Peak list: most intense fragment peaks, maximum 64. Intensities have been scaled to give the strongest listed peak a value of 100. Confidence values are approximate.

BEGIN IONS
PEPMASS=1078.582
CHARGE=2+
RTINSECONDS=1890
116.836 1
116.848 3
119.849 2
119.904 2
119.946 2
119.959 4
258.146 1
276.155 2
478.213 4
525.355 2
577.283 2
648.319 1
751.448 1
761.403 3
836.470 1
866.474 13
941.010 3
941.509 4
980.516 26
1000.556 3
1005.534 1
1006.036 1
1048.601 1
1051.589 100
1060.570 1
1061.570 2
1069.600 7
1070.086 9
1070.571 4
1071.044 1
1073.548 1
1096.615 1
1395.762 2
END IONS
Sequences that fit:
1) AANIDLDRKVLADLAVSDEK | 90%
Theoretical neutral mass: 2155.1485 Da
Share of listed intensity explained: 30%
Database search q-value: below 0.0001
Protein: Large ribosomal subunit protein bL20 (rplT, B2ULJ1)
Protein positions: 85-104
Species: Akkermansia muciniphila
Neutral mass: 2155.149 Da
Order not fixed by the main ion series: A1-D5, L6-V10, L11-D13, S17-D18
Ions assigned: 980.516 = b9-NH3 | 1070.086 = p-NH3(2+) | 941.509 = y17-H2O(2+) | 478.213 = y4 | 761.403 = y7 | 941.010 = b18(2+) | 1395.762 = b13 | 577.283 = y5 | 276.155 = y2 | 1061.570 = y10 13C | 648.319 = y6 | 836.470 = y15(2+) | 1006.036 = b19(2+) 13C | 1060.570 = y10 | 258.146 = y2-H2O | 1096.615 = b10 | 1005.534 = b19(2+)

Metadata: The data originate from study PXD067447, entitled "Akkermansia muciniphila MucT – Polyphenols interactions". Sample species: Akkermansia muciniphila ATCC BAA-835. Digestion was done with trypsin. Which instrument and fragmentation? Orbitrap Exploris 480 and HCD.